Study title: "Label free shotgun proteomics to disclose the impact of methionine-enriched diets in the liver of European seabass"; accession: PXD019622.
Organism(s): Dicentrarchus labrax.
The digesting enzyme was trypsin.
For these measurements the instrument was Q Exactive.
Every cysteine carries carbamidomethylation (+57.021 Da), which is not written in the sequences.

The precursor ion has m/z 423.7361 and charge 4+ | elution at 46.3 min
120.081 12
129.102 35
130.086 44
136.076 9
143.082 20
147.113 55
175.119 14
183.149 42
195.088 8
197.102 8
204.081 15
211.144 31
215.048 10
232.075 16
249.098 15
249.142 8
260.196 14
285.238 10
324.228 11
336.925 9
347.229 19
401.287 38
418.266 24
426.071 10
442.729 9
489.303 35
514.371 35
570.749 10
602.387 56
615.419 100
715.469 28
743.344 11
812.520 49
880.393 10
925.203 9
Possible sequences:
#1 AAQHTFSHPLLAASLK [very strong, 99%]
PTMs: none
Formula: C77H122N22O21
Share of listed intensity explained: 59%
Cleavages seen: 10 of 15
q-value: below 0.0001
From protein: Transducin beta-like protein 2 (A0A8C4F1F4)
Residues: 39-54
Species: Dicentrarchus labrax
Neutral mass: 1690.915 Da
Fragment annotation:
602.387 → y6
147.113 → y1
812.520 → y8
130.086 → y1-NH3
183.149 → PL-CO internal
129.102 → y1-H2O
489.303 → y5
211.144 → PL internal
715.469 → y7
418.266 → y4
143.082 → b2
347.229 → y3
260.196 → y2
120.081 → immonium F
743.344 → b7
324.228 → PLL internal